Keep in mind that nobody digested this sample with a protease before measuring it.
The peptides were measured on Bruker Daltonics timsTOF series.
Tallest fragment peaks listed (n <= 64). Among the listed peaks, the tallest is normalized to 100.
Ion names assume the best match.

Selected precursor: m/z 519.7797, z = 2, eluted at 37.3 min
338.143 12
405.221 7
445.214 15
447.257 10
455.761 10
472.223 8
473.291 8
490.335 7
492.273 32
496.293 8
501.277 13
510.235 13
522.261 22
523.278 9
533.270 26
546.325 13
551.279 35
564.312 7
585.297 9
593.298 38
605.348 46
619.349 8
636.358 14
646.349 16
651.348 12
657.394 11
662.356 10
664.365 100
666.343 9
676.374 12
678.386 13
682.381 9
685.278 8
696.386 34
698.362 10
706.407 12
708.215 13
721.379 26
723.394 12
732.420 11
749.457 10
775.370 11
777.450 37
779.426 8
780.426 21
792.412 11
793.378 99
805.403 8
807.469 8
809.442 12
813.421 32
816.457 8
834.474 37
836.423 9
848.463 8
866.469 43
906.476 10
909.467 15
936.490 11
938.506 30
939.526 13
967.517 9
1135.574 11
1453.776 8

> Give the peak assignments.
447.26 int. YLIG; 492.27 int. SKYL; 523.28 a5; 533.27 b5-H2O; 551.28 b5; 646.35 b6-H2O; 651.35 y5; 664.37 b6; 749.46 a7; 777.45 b7; 779.43 y6; 816.46 b8-H2O; 834.47 b8; 848.46 y7-H2O; 866.47 y7; 967.52 y8

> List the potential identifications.
1. ATSKYLIGW, confident

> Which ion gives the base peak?
For m/z 664.365, the assignment is b6: the first 6 residues (ATSKYL), charge 1+.

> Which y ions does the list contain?
y5, y6, y7 and y8.

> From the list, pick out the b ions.
b5, b6, b7 and b8.

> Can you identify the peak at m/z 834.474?
You are looking at b8 at m/z 834.474, which corresponds to the first 8 residues (ATSKYLIG), charge 1+.